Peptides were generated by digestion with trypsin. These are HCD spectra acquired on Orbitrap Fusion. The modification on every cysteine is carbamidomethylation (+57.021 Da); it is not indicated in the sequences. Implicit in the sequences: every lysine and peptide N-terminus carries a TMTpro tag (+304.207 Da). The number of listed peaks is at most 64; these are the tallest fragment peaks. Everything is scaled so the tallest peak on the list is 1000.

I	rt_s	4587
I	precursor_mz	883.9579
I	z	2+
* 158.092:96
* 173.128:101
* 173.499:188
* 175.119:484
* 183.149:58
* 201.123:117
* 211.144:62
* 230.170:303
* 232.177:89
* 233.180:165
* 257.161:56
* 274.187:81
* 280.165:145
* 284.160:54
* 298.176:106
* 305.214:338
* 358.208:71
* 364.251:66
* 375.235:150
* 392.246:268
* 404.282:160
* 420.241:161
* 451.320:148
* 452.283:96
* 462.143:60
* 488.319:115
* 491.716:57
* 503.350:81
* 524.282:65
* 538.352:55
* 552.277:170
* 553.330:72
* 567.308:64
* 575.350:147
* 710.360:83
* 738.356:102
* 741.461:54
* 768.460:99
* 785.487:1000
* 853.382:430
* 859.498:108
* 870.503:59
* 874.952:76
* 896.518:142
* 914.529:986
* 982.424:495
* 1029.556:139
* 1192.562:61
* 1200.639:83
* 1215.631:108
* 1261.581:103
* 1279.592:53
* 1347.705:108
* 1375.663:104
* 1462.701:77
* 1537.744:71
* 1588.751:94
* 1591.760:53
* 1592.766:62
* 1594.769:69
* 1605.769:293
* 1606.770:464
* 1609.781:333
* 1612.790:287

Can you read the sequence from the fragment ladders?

The precursor has m/z 883.9579 and charge 2+, which gives a neutral mass of 1765.901 Da.

y ladder from the C-terminus, baseline water + proton = 19.018:
y1 175.119: +156.101 = R
y2 274.187: +99.068 = V
y3 375.235: +101.048 = T
y4 488.319: +113.084 = L/I
y5 575.350: +87.031 = S
y7 785.487: +210.137 = a mass that would fit L/I + P
y8 914.529: +129.042 = E
y9 1029.556: +115.027 = D
y10 1215.631: +186.075 = W
y11 1375.663: +160.032 = C(+57.02)
Interval from the last y ion to the full peptide (MH+): 391.25 = S with the terminal +304.21

The b ions, taken from the N-terminus, build up from a proton (1.007):
b1 392.246: +391.239 = S with the terminal +304.21
b2 552.277: +160.031 = C(+57.02)
b3 738.356: +186.079 = W
b4 853.382: +115.026 = D
b5 982.424: +129.042 = E
b7 1192.562: +210.138 = a mass that would fit L/I + P
b8 1279.592: +87.030 = S

Result: SCWDE[210.138]SLTVR, incomplete where a mass is shown. L is written for L/I.

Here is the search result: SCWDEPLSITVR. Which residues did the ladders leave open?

- PL: calculated 210.137, observed 210.138
Peptide mass: 1765.899 Da (calculated).

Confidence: 99%
Assignments: y1 at 175.12, y2 at 274.19, y3 at 375.24, y4 at 488.32, y5 at 575.35, y7 at 785.49, y8 at 914.53, y9 at 1029.56, y10 at 1215.63, y11 at 1375.66, b1 at 392.25, b2 at 552.28, b3 at 738.36, b4 at 853.38, b5 at 982.42, b7 at 1192.56, b8 at 1279.59, y1-NH3 at 158.09, y2-NH3 at 257.16, y3-NH3 at 358.21, y7-NH3 at 768.46, y8-H2O at 896.52, b8-H2O at 1261.58, a1 at 364.25, a2 at 524.28, a3 at 710.36, parent-H2O(2+) at 874.95, LS-CO internal at 173.13, PL-CO internal at 183.15, LS internal at 201.12, PL internal at 211.14, PLS-H2O internal at 280.17, PLS internal at 298.18, CWD internal at 462.14, cleaved tag at 305.21